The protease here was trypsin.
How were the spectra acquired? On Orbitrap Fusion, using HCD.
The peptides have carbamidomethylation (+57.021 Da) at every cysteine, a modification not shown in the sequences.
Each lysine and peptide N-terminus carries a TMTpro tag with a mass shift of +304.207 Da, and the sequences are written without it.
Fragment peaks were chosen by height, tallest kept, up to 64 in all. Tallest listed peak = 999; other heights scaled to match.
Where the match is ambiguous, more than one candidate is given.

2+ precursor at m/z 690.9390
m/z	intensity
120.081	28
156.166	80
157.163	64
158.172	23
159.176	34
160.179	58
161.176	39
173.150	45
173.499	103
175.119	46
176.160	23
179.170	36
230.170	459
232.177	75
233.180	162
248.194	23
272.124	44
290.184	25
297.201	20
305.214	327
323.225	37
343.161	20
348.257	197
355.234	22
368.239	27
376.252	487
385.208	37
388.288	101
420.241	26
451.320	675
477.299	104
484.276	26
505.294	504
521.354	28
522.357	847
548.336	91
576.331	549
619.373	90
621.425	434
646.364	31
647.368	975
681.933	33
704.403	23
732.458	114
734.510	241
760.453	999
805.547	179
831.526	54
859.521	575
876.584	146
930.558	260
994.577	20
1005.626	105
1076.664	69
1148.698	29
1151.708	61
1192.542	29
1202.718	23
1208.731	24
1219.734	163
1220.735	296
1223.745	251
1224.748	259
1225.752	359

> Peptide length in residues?
It has 8 residues.

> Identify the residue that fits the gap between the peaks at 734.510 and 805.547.
The two peaks differ by 71.037; this matches alanine (A), residue mass 71.037.

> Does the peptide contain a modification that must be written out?
No modification to report.

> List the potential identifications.
AEAALVAK - 99%

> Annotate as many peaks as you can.
451.320: y1 +K, 522.357: y2 +A, 621.425: y3 +V, 734.510: y4 +L, 805.547: y5 +A, 876.584: y6 +A, 1005.626: y7 +E, 376.252: b1 +A, 505.294: b2 +E, 576.331: b3 +A, 647.368: b4 +A, 760.453: b5 +L, 859.521: b6 +V, 930.558: b7 +A, 348.257: a1, 477.299: a2, 548.336: a3, 619.373: a4, 732.458: a5, 831.526: a6, 681.933: prec-H2O 2+, 272.124: int(EAA), 355.234: int(AALV), 385.208: int(EAAL), 305.214: whole tag